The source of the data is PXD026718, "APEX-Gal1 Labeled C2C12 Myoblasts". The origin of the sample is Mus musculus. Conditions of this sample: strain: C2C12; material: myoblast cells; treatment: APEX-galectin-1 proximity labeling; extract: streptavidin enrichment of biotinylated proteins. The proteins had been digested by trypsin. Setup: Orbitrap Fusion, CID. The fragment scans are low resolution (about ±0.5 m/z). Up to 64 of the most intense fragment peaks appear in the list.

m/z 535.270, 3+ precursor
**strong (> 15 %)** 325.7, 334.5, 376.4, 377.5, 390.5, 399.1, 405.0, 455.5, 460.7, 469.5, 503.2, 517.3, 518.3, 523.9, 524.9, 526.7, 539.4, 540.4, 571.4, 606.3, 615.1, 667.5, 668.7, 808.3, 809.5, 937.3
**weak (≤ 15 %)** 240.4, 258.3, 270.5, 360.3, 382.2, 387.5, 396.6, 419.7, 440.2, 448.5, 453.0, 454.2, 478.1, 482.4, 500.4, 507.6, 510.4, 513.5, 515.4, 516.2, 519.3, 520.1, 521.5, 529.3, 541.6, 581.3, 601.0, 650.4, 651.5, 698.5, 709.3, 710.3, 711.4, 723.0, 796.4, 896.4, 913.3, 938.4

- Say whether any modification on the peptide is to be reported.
  Yes, a TMT 6/10/11-plex tag on K11.

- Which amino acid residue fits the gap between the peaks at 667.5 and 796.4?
  The gap is 128.9, which matches glutamate (E), residue mass 129.0.

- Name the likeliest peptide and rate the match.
  AQHEDQVEQYK(tmt) (prob. 95%)

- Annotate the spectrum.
  m/z 376.4: y1
m/z 615.1: b10(2+)
m/z 539.4: y2
m/z 469.5: b8(2+)
m/z 667.5: y3
m/z 808.3: b7
m/z 540.4: y2 13C
m/z 334.5: y3(2+)
m/z 377.5: y1 13C
m/z 399.1: y4(2+)
m/z 405.0: b7(2+)
m/z 937.3: b8
m/z 709.3: b6
m/z 270.5: y2(2+)
m/z 938.4: b8 13C
m/z 650.4: y3-17
m/z 796.4: y4
m/z 710.3: b6 13C
m/z 581.3: b5
m/z 448.5: y5(2+)

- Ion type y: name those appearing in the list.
  y1, y2, y3, y4 and y5.

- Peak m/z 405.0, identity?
  m/z: 405.0 | Ion: b7(2+) | Description: the first 7 residues (AQHEDQV), charge 2+